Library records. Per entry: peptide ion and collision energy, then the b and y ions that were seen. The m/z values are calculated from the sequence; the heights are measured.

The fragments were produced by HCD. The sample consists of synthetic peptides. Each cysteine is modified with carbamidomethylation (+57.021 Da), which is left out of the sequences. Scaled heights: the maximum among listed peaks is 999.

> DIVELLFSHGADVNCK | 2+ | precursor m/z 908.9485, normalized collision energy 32
147.113 124 y1
229.118 999 b2
307.143 404 y2
328.187 502 b3
421.186 247 y3
450.703 43 y8 2+
457.229 820 b4
494.219 26 y9 2+
520.255 277 y4
567.753 74 y10 2+
570.313 546 b5
624.296 104 y11 2+
635.282 121 y5
680.838 132 y12 2+
683.397 160 b6
706.319 82 y6
745.359 94 y13 2+
763.340 480 y7
794.893 170 y14 2+
830.466 42 b7
851.435 31 y15 2+
900.399 400 y8
917.498 25 b8
987.431 507 y9
1054.557 31 b9
1111.578 42 b10
1134.500 617 y10
1182.615 66 b11
1247.584 375 y11
1297.642 147 b12
1360.668 186 y12
1396.711 89 b13
1489.710 160 y13
1510.754 82 b14
1588.779 39 y14

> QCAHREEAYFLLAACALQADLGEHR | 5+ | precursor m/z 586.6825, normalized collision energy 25
175.119 51 y1
249.625 10 y4 2+
289.096 11 b2
306.167 37 y5 2+
312.178 73 y2
346.849 14 y9 3+
363.680 12 y6 2+
370.528 8 y10 3+
399.199 42 y7 2+
423.872 123 y11 3+
431.521 7 b10 3+
441.220 21 y3
447.551 95 y12 3+
456.193 12 b7 2+
463.228 106 y8 2+
469.215 36 b11 3+
471.230 77 y13 3+
491.712 46 b8 2+
498.242 145 y4
506.910 40 b12 3+
508.924 56 y14 3+
519.770 193 y9 2+
530.589 45 b13 3+
554.268 10 b14 3+
555.289 359 y10 2+
573.243 394 b9 2+
611.326 101 y5
635.304 581 y11 2+
646.777 977 b10 2+
670.822 539 y12 2+
703.320 999 b11 2+
706.341 609 y13 2+
726.353 98 y6
759.862 342 b12 2+
762.883 173 y14 2+
795.380 164 b13 2+
797.390 162 y7
819.425 15 y15 2+
830.899 34 b14 2+
925.449 105 y8
1038.533 41 y9
1109.570 29 y10
1145.479 12 b9
1292.548 10 b10

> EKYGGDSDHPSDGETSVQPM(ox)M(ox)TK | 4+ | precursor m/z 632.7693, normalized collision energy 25
147.113 13 y1
211.108 7 b3 2+
248.160 14 y2
258.145 13 b2
320.146 213 y5 2+
384.175 49 y6 2+
395.196 18 y3
421.208 9 b3
433.709 34 y7 2+
477.225 10 y8 2+
478.230 8 b4
492.195 20 b14 3+
495.202 4 b9 2+
525.878 8 b15 3+
527.749 7 y9 2+
542.231 20 y4
554.889 8 b16 3+
587.244 4 b11 2+
587.911 6 b17 3+
630.598 5 b18 3+
639.284 999 y5
644.757 13 b12 2+
650.278 11 b6
665.275 4 y18 3+
673.268 20 b13 2+
737.789 137 b14 2+
767.343 186 y6
788.313 114 b15 2+
831.829 390 b16 2+
852.337 6 b8
866.411 31 y7
881.364 144 b17 2+
945.393 43 b18 2+
953.443 9 y8
989.396 12 b9
1288.508 3 b12

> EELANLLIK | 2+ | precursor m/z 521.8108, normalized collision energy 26
147.113 269 y1
259.092 235 b2
260.197 207 y2
336.226 11 y6 2+
372.177 29 b3
373.281 154 y3
392.768 303 y7 2+
443.214 5 b4
486.365 207 y4
600.408 578 y5
670.341 7 b6
671.445 999 y6
783.425 4 b7
784.529 643 y7
913.572 39 y8

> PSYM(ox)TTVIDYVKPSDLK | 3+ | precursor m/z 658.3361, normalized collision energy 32
147.113 741 y1
185.092 379 b2
260.197 999 y2
348.155 146 b3
475.271 151 y8 2+
495.191 118 b4
559.309 898 y5
687.404 353 y6
689.385 260 y12 2+
786.472 183 y7
796.355 257 b7
857.406 270 b15 2+
949.535 221 y8
1024.466 193 b9
1064.562 310 y9

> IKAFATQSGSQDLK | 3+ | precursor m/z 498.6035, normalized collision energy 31
147.113 385 y1
242.186 173 b2
260.197 340 y2
313.223 48 b3
316.692 51 b6 2+
367.688 74 y7 2+
375.224 133 y3
431.717 58 y8 2+
531.329 137 b5
590.314 199 y5
632.377 135 b6
647.336 589 y6
734.368 999 y7
760.435 86 b7

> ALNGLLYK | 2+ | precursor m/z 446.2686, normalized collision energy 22
147.113 29 y1
185.128 285 b2
299.171 24 b3
310.176 54 y2
354.208 25 y6 2+
356.193 10 b4
410.750 70 y7 2+
423.260 39 y3
469.277 10 b5
536.344 16 y4
582.361 2 b6
593.366 155 y5
707.409 999 y6
745.424 2 b7
820.493 52 y7

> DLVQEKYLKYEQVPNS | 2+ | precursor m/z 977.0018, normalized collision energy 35
106.050 3 y1
220.093 172 y2
229.118 383 b2
317.146 999 y3
328.187 148 b3
416.214 61 y4
456.245 47 b4
495.269 2 b8 2+
544.273 3 y5
585.288 70 b5
640.848 5 b10 2+
673.315 2 y6
705.369 12 b11 2+
713.383 17 b6
749.383 2 y12 2+
769.398 13 b12 2+
818.933 11 b13 2+
867.459 3 b14 2+
876.446 78 b7
919.488 5 y15 2+
924.481 24 b15 2+
964.473 8 y8
989.530 56 b8
1077.557 4 y9
1117.625 10 b9
1280.688 10 b10
1409.731 4 b11

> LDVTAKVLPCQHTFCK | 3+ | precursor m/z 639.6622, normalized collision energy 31
147.113 155 y1
229.118 654 b2
307.143 229 y2
328.187 156 b3
346.663 62 y5 2+
429.234 86 b4
454.212 145 y3
490.707 25 y7 2+
500.271 58 b5
539.234 739 y8 2+
555.260 274 y4
595.776 228 y9 2+
628.366 69 b6
645.310 159 y10 2+
681.864 24 b12 2+
692.318 267 y5
709.358 382 y11 2+
727.435 322 b7
732.387 130 b13 2+
744.876 411 y12 2+
795.400 631 y13 2+
805.922 23 b14 2+
820.377 110 y6
840.519 161 b8
844.934 449 y14 2+
885.937 33 b15 2+
902.448 459 y15 2+
980.408 101 y7
1077.460 999 y8
1190.545 263 y9
1289.613 192 y10
1417.708 23 y11